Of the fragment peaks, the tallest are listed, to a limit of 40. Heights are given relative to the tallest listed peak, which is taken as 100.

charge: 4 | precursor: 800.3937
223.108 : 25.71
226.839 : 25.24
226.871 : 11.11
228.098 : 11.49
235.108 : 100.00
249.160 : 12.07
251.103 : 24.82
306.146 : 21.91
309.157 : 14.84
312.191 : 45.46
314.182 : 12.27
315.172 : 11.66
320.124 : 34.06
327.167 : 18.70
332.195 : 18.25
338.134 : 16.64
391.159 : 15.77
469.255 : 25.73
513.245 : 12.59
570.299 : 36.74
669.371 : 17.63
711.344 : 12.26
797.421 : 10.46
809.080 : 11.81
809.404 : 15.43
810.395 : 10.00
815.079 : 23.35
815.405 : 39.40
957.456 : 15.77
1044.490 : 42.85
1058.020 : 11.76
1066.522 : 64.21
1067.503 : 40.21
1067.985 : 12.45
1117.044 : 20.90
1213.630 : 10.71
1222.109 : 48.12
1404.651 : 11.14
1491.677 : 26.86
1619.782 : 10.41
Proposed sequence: YAASSYLPLTPTQWKSSSSVSC[Carbamidomethyl]QVTHQGK
Confidence in the match: 99%
Could also be: nothing close
Matched intensity: 78%
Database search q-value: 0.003
Protein: Immmunoglobulin lambda light chain variable region (IGL, A0A0A1E487)
Organism: Equus caballus
Observed mass: 3197.546 Da
Residues whose order the peaks leave open: Y1-A2, S4-L7, P8-L9, P11-W14, S17-V20, Q27-K29
Interpreted peaks:
223.108 : 25.71 [internal-SY-CO]
226.839 : 25.24 [n/a]
226.871 : 11.11 [n/a]
228.098 : 11.49 [n/a]
235.108 : 100.00 [b(2)]
249.160 : 12.07 [n/a]
251.103 : 24.82 [internal-SY]
306.146 : 21.91 [b(3)]
309.157 : 14.84 [internal-PTQ-H2O]
312.191 : 45.46 [internal-PLT]
314.182 : 12.27 [y(3)-H2O]
315.172 : 11.66 [y(3)-NH3]
320.124 : 34.06 [internal-SSY-H2O]
327.167 : 18.70 [internal-PTQ]
332.195 : 18.25 [y(3)]
338.134 : 16.64 [internal-SSY]
391.159 : 15.77 [n/a]
469.255 : 25.73 [y(4)]
513.245 : 12.59 [internal-PTQW]
570.299 : 36.74 [y(5)]
669.371 : 17.63 [y(6)]
711.344 : 12.26 [y(19)+++]
797.421 : 10.46 [y(7)]
809.080 : 11.81 [n/a]
809.404 : 15.43 [n/a]
810.395 : 10.00 [y(15)++]
815.079 : 23.35 [y(22)+++]
815.405 : 39.40 [n/a]
957.456 : 15.77 [y(8)]
1044.490 : 42.85 [y(9)]
1058.020 : 11.76 [y(19)-NH3++]
1066.522 : 64.21 [y(19)++]
1067.503 : 40.21 [n/a]
1067.985 : 12.45 [n/a]
1117.044 : 20.90 [y(20)++]
1213.630 : 10.71 [n/a]
1222.109 : 48.12 [y(22)++]
1404.651 : 11.14 [y(13)]
1491.677 : 26.86 [y(14)]
1619.782 : 10.41 [y(15)]

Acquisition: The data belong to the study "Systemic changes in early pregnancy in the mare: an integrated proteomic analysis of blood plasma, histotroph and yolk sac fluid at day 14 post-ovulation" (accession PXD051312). Organism of origin: Equus caballus. Sample details: health: non-pregnant; time: day 14 post-ovulation. Proteolysis was carried out with trypsin. How were the ions fragmented? By HCD.